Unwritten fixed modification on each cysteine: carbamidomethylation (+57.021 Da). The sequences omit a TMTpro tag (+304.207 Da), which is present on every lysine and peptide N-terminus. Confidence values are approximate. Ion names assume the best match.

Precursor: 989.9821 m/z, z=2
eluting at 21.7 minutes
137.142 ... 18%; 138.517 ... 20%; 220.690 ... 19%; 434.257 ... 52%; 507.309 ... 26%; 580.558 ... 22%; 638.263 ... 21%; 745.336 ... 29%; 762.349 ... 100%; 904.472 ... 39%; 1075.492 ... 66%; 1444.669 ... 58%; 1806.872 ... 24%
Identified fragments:
| m/z | ion |
|---|---|
| 762.35 | y7 |
| 1075.49 | y10 |
| 1444.67 | y14 |
| 434.26 | b1 |
| 904.47 | b6 |
| 745.34 | y7-NH3 |
| 507.31 | a2 |
Best match: ETPGSQPSEPCSGVSR, probability 0.90
PTMs: only the fixed ones | Elemental formula: C74[13C]7H132N22[15N]2O31S | Calculated mass: 1977.9387 Da | Precursor mass error: +5.5 ppm | Intensity explained: 75% | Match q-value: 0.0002 | Protein's organism: Mus musculus | Neutral mass: 1977.950 Da | Residues whose order the peaks leave open: P3-Q6, P7-E9, P10-R16

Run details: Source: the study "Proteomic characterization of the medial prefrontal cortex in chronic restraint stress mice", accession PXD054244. The specimen is from Mus musculus. Sample conditions: material: medial prefrontal cortex. Proteins were cut into peptides with trypsin. Instrument | Orbitrap Fusion Lumos.